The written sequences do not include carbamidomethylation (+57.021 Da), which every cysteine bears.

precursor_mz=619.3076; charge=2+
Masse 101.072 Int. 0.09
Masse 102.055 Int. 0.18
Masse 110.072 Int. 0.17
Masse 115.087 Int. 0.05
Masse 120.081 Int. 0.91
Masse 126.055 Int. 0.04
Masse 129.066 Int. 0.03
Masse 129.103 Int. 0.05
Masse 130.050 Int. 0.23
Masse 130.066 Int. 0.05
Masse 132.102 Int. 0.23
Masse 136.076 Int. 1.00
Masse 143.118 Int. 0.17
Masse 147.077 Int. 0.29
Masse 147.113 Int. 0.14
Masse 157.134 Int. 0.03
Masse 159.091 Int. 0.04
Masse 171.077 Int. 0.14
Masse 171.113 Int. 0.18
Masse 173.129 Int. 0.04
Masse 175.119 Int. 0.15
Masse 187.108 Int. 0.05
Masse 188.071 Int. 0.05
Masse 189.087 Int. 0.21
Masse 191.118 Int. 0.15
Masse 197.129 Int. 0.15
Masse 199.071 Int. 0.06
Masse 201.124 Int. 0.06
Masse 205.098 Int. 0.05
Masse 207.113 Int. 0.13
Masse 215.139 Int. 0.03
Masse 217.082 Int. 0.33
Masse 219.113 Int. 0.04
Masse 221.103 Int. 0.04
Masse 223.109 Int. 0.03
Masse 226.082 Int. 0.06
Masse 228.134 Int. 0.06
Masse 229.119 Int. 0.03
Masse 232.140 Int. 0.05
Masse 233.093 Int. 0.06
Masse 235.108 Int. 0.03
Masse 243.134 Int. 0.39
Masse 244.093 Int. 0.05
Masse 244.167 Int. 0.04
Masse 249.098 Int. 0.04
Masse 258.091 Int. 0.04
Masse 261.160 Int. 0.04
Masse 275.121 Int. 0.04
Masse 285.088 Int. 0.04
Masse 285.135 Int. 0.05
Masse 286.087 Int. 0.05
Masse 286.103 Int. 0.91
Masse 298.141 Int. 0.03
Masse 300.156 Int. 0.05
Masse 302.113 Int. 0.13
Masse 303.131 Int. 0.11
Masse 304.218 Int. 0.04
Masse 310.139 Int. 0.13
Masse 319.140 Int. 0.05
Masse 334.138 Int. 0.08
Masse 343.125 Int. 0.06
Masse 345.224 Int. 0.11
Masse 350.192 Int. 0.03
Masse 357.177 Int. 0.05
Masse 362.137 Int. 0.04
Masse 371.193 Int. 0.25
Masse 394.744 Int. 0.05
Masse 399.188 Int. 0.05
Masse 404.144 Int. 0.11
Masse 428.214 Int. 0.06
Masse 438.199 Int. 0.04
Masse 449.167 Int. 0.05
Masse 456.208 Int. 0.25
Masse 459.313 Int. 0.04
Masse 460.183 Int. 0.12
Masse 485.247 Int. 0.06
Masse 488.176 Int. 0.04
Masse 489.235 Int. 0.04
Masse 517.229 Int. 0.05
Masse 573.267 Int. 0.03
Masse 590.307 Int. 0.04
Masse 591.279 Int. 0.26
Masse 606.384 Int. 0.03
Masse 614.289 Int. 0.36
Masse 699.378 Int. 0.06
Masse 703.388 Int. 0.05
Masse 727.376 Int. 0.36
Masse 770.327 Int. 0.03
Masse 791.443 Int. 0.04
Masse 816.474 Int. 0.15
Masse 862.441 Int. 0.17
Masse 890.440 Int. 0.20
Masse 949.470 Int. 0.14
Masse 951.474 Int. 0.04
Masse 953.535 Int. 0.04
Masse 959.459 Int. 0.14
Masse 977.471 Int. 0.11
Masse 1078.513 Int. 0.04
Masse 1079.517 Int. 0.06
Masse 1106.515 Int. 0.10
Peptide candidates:
#1 ARQEELYSEL 0.99
Mods: none | Calculated mass: 1236.5986 Da | Precursor error: +1.6 ppm | Explained intensity: 30% | Backbone bonds with an ion: 6 of 9 | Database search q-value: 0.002 | Protein: Plectin (PLEC, Q15149) | Residues: 3356-3365 | Protein's organism: Homo sapiens | Observed mass: 1236.601 Da | Specificity: one end was not made by the enzyme
Peak labels: 101.07 immonium Q; 102.06 immonium E; 132.10 y1; 136.08 immonium Y; 243.13 y2-H2O; 485.25 b4; 489.24 b8²⁺; 614.29 b5; 699.38 a6; 727.38 b6; 862.44 a7; 890.44 b7; 949.47 a8; 959.46 b8-H2O; 977.47 b8; 1078.51 a9; 1106.52 b9

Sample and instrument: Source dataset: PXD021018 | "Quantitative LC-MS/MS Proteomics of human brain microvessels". Sampled organism(s): Homo sapiens. The sample: material: brain microvessels; extract: tryptic peptides (FASP). Protease for the digest: trypsin. These are HCD spectra acquired on Q Exactive HF.